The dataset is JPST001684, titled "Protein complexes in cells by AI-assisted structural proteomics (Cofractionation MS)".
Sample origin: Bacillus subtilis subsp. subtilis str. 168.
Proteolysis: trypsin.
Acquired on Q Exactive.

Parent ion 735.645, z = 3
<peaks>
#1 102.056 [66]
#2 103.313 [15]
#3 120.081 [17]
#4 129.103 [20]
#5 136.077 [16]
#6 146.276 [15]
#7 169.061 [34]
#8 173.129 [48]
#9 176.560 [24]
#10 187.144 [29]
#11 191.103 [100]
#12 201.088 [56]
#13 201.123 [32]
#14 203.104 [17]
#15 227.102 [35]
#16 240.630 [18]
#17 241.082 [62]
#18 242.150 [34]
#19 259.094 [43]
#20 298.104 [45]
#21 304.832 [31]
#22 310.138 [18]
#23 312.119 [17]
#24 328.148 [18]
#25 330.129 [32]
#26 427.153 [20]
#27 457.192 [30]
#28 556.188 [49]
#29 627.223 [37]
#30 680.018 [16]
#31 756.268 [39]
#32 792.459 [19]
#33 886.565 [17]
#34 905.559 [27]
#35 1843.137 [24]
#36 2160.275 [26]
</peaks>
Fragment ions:
191.103 y2
169.061 b2
298.104 b3
556.188 b5
627.223 b6
756.268 b7
310.138 internal-PET-H2O
312.119 internal-EEA-H2O
328.148 internal-PET
330.129 internal-EEA
457.192 internal-PETE
102.056 immonium E
Putative IDs:
1. [Gln->pyro-Glu]-QGEEEAEVAEETAPETETTTA (strong, 90%)
Monoisotopic mass: 2203.9128 Da
Explained intensity: 42%
Backbone bonds with an ion: 6 of 20
Source protein: Small ribosomal subunit protein uS2 (rpsB, P21464)